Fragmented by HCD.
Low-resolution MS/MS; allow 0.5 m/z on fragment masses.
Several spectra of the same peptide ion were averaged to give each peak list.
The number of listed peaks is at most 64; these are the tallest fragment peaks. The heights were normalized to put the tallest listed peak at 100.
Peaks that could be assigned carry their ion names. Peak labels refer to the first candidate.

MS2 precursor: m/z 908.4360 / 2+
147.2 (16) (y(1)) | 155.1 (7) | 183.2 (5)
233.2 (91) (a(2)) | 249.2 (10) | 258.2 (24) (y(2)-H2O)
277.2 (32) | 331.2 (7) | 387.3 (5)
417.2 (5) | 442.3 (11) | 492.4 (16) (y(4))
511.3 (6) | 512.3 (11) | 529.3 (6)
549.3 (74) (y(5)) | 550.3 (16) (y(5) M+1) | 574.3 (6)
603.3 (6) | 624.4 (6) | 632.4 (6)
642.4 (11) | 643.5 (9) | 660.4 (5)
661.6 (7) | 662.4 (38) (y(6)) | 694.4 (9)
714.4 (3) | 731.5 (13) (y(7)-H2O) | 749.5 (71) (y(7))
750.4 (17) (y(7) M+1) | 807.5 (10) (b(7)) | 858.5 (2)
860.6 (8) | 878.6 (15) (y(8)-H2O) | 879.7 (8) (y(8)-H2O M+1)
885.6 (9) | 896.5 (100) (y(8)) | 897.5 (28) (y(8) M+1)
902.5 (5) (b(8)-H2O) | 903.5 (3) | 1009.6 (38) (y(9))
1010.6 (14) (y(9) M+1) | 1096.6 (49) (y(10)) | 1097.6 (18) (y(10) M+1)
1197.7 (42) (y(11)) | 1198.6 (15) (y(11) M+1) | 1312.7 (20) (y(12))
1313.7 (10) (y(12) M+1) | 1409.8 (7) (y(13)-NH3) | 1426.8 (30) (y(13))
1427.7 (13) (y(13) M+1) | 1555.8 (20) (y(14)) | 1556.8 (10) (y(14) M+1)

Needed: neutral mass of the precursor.
First m/z − 1.00728, then × 2: 1814.857 Da.

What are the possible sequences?
1. LFENDTSIFSLGTDEK (prob. 99%)

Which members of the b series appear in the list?
b7.

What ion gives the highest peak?
The identity of the m/z 896.5 peak is y(8): the last 8 residues (FSLGTDEK), charge 1+.

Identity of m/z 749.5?
What appears at m/z 749.5 is y(7), namely the last 7 residues (SLGTDEK), charge 1+.

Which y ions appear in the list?
y1, y4, y5, y6, y7, y8, y9, y10, y11, y12, y13 and y14.